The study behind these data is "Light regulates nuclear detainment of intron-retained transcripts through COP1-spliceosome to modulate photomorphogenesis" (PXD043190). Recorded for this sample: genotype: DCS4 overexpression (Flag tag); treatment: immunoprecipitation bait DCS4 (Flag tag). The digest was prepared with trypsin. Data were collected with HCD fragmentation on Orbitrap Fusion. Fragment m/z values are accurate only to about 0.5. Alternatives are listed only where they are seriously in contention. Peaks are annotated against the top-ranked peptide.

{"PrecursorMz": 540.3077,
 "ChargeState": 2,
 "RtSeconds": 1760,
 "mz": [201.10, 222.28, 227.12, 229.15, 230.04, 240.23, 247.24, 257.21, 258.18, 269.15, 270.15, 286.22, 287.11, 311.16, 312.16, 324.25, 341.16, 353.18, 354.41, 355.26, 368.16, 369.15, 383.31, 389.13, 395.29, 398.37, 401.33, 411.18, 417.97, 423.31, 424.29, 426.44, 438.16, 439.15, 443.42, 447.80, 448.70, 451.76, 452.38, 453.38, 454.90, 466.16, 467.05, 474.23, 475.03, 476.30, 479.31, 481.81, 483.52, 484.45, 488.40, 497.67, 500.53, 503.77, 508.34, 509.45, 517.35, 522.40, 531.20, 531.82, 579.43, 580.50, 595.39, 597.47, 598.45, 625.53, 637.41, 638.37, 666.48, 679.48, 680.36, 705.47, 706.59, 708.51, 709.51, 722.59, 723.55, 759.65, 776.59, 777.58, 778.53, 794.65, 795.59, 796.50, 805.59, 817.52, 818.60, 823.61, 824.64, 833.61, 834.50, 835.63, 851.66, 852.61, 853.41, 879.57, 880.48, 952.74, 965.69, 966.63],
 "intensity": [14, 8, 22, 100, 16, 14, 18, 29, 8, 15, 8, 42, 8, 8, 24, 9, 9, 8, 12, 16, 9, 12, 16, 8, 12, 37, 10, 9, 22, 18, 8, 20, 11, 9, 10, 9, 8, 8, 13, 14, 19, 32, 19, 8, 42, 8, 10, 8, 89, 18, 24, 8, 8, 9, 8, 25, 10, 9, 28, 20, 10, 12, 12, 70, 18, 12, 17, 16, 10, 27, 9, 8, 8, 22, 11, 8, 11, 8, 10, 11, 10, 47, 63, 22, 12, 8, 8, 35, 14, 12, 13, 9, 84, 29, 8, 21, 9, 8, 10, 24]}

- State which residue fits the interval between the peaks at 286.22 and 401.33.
  The match is aspartate (D): gap 115.11, residue mass 115.03.

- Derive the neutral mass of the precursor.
  Neutral mass = 2 × (m/z − 1.00728) = 1078.601 Da.

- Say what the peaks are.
  229.15 y2 +PL, 286.22 y3 +G, 401.33 y4 +D, 500.53 y5 +V, 597.47 y6 +P, 823.61 y8 +PE, 257.21 b2 +KK, 354.41 b3 +P, 483.52 b4 +E, 580.50 b5 +P, 679.48 b6 +V, 794.65 b7 +D, 851.66 b8 +G, 475.03 b9^2+ +P, 240.23 b2-17, 776.59 b7-18, 777.58 b7-17, 833.61 b8-18, 484.45 b4 iso1, 598.45 y6 iso1, 680.36 b6 iso1, 824.64 y8 iso1, 852.61 b8 iso1

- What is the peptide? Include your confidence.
  - KKPEPVDGPL (prob. 0.99)

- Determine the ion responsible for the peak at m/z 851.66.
  m/z 851.66 = b8; the first 8 residues (KKPEPVDG), charge 1+.

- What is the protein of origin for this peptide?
  ABC transporter F family member 3 (ABCF3, Q8H0V6), residues 110 to 119 (shared; other genes: 2).